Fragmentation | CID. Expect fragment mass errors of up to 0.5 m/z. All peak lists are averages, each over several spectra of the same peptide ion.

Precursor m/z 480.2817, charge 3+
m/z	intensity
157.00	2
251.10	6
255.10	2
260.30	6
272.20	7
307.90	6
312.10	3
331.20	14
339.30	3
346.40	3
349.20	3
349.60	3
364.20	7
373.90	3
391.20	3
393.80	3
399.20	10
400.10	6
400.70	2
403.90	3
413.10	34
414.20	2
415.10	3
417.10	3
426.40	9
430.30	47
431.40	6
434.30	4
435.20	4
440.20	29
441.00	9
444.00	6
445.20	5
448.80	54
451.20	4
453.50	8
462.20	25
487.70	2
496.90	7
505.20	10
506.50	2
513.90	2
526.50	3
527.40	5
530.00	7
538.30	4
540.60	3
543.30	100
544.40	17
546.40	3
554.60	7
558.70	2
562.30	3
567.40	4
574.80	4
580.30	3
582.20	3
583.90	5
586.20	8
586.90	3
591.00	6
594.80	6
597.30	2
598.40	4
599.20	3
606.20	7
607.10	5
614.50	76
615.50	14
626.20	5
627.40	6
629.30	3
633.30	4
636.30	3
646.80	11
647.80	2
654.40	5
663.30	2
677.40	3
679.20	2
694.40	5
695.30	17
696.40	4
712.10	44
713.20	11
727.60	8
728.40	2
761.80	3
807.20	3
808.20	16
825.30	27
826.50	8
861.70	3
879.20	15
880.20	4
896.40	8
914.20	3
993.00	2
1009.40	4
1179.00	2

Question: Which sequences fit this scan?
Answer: YSIYANLALVALK (confident, 99%)

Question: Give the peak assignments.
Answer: 543.30 [y5]; 614.50 [y6]; 448.80 [b8^2]; 430.30 [y4]; 712.10 [b6]; 413.10 [b7^2]; 440.20 [b8-H2O^2 or b8-NH3^2]; 825.30 [b7]; 695.30 [b6-NH3]; 544.40 [y5 isotope]; 615.50 [y6 isotope]; 331.20 [y3]; 713.20 [b6 isotope]; 646.80 [b12^2]; 505.20 [b9^2]; 727.60 [y7]; 896.40 [b8]; 431.40 [y4 isotope]; 251.10 [b2]; 260.30 [y2]; 696.40 [b6-NH3 isotope]; 598.40 [b5]; 1009.40 [b9]; 728.40 [y7 isotope]

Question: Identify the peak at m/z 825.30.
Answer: You are looking at b7 at m/z 825.30, which corresponds to the first 7 residues (YSIYANL), charge 1+.